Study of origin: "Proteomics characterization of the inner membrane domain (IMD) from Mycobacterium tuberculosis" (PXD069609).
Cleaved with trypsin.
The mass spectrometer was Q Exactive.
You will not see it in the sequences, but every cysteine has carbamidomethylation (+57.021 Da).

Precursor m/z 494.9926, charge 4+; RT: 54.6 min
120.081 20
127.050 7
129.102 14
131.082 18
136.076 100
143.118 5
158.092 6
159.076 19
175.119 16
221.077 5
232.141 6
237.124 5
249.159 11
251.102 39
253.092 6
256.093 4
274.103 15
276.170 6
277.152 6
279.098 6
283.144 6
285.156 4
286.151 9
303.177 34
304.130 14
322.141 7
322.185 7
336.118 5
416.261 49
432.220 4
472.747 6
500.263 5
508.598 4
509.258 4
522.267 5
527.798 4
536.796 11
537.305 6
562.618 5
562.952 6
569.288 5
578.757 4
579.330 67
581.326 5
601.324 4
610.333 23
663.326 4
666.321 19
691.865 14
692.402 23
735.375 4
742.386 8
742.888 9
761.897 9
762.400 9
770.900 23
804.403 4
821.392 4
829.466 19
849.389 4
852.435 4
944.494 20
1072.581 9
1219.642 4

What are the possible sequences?
TGDYGTYFKDHLYIAGR
Posterior probability: 99%

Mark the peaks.
120.081 is immonium F; 131.082 is a2; 136.076 is immonium Y; 158.092 is y1-NH3; 159.076 is b2; 175.119 is y1; 232.141 is y2; 249.159 is internal LY-CO; 251.102 is internal DY-CO; 253.092 is internal DH; 256.093 is b3-H2O; 274.103 is b3; 276.170 is internal FK; 277.152 is internal LY; 279.098 is internal DY; 286.151 is y3-NH3; 303.177 is y3; 304.130 is internal YGT-H2O; 322.141 is internal YGT; 336.118 is internal GDY; 416.261 is y4; 472.747 is y8++; 527.798 is y9-H2O++; 536.796 is y9++; 537.305 is y9++ isotope; 579.330 is y5; 601.324 is y10-H2O++; 610.333 is y10++; 691.865 is y11++; 692.402 is y6; 742.386 is y12++; 742.888 is y12++ isotope; 761.897 is y13-H2O++; 762.400 is y13-H2O++ isotope; 770.900 is y13++; 829.466 is y7; 852.435 is y14++; 944.494 is y8; 1072.581 is y9; 1219.642 is y10

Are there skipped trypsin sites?
Cleavage did not occur after K9; the total is 1.

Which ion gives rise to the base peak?
m/z 136.076 is labelled immonium Y, which refers to the immonium ion of tyrosine.